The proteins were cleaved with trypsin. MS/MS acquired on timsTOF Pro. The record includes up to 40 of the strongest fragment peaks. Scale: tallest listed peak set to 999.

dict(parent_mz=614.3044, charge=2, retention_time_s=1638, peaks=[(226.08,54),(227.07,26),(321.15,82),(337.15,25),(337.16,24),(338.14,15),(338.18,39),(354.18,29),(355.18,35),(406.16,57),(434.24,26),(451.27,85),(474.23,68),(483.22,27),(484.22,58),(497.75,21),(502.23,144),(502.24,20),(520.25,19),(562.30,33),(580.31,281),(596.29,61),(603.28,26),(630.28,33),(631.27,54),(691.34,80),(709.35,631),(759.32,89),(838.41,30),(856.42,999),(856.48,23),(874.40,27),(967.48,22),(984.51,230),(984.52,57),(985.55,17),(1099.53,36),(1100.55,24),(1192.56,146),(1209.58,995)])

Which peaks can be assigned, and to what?
338.18 (y2), 451.27 (y3), 580.31 (y4), 709.35 (y5), 355.18 (y5 2+), 856.42 (y6), 984.51 (y7), 1099.53 (y8), 321.15 (y2-NH3), 434.24 (y3-NH3), 562.30 (y4-H2O), 691.34 (y5-H2O), 838.41 (y6-H2O), 967.48 (y7-NH3), 226.08 (b2-H2O), 354.18 (b3-H2O), 502.23 (b4-NH3), 630.28 (b5-H2O), 631.27 (b5-NH3), 759.32 (b6-H2O), 406.16 (int FEE)

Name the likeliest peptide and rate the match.
QDKFEEIYR, 0.99

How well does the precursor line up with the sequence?
The error is +0.9 ppm relative to the theoretical m/z of 614.3039.